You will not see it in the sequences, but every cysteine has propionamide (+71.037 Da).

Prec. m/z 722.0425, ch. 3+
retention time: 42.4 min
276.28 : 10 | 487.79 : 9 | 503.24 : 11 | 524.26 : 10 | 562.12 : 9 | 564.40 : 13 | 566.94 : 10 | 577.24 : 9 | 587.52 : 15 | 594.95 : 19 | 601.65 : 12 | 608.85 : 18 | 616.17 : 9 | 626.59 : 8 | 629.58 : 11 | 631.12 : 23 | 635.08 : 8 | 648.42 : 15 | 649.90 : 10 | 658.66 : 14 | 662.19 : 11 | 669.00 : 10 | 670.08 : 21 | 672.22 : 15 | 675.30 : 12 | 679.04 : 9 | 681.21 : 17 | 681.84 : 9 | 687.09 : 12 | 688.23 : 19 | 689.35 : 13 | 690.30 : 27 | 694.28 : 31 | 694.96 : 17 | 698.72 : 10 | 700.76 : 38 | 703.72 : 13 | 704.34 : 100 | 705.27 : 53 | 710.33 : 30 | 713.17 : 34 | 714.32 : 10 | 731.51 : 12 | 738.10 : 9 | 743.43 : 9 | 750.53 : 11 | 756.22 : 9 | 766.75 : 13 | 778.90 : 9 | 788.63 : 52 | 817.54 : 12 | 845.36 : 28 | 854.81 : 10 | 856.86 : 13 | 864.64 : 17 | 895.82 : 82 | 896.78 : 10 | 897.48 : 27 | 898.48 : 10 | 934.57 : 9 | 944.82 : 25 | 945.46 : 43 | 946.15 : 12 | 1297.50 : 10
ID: M[Oxidation]QVTITLTSPIIREENM[Oxidation]R
ID confidence: 99%
Elemental formula: C90H158N26O31S2
Error: +1.3 ppm
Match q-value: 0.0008
Protein: Zinc finger RNA-binding protein (Zfr, O88532)
Residues: 861-878
Stretches of unproven order: M1-Q2, P10-I11, I12-R13, E14-R18
Fragment ions: 694.28 -> y5 | 587.52 -> y9 2+ | 631.12 -> y10 2+ | 681.21 -> y11 2+ | 738.10 -> y12 2+ | 788.63 -> y13 2+ | 845.36 -> y14 2+ | 895.82 -> y15 2+ | 945.46 -> y16 2+ | 276.28 -> b2 | 690.30 -> b6 | 601.65 -> b11 2+

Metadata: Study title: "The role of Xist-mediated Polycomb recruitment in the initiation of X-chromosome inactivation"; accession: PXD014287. Biological source: Mus musculus. Sample details: strain: male embryonic stem cells, Xist-TetOP; material: differentiating embryonic stem cells; treatment: doxycycline (Xist induction); dose: 1.5 µg/ml; time: day 3 of differentiation; medium: LIF withdrawal differentiation medium (DMEM, 10% FBS); extract: Xist ChIRP pull-down, SDS-PAGE separated. Cleavage enzyme: trypsin. Instrument for these spectra: LTQ Orbitrap Velos. The fragment scans are low resolution (about ±0.5 m/z).